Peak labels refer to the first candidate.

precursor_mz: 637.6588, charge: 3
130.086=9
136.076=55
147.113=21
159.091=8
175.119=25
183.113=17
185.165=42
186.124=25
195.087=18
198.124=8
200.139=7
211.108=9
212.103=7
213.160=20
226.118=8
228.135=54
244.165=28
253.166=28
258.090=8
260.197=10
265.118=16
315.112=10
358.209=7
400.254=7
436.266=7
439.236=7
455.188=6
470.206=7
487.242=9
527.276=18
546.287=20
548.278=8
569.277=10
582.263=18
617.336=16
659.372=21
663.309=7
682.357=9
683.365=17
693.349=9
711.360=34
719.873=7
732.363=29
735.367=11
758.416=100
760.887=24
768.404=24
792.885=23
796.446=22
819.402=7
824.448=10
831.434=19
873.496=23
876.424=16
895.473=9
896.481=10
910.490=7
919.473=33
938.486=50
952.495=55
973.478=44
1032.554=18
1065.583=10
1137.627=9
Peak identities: b8 (938.49), y9 (973.48), b6 (711.36), y2 (244.17), b2-NH3 (253.17), b3-H2O++ (175.12), a7 (796.45), y1 (147.11), y6 (659.37), y5 (546.29), b4 (527.28), a6 (683.37), y8 (876.42), int. PGC[+57.0215] (315.11), b7 (824.45), y9++ (487.24), b6-H2O (693.35), y1-NH3 (130.09), y3 (358.21), a8 (910.49), y7 (819.40)
Possible identities: {"IRPC[+57.0215]PSINPGC[+57.0215]ISTNPK": "99%"}
Modified residues: carbamidomethylation on C4 and carbamidomethylation on C11
Chemical formula: C80H135N25O25S2
Calculated mass: 1909.9502 Da
Backbone bonds with an ion: 11 of 16
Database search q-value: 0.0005
From protein: Thylakoid lumenal 17.9 kDa protein, chloroplastic (KK1_008720, A0A151TR41)
Neutral mass: 1909.955 Da
Residues the ladder does not order: I1-C4, P5-S6, S13-T14

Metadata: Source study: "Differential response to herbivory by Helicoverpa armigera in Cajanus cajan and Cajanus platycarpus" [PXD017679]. The biological source of the sample is Cajanus cajan. Sample details: material: leaf. The proteins had been digested by trypsin. Run on Q Exactive HF.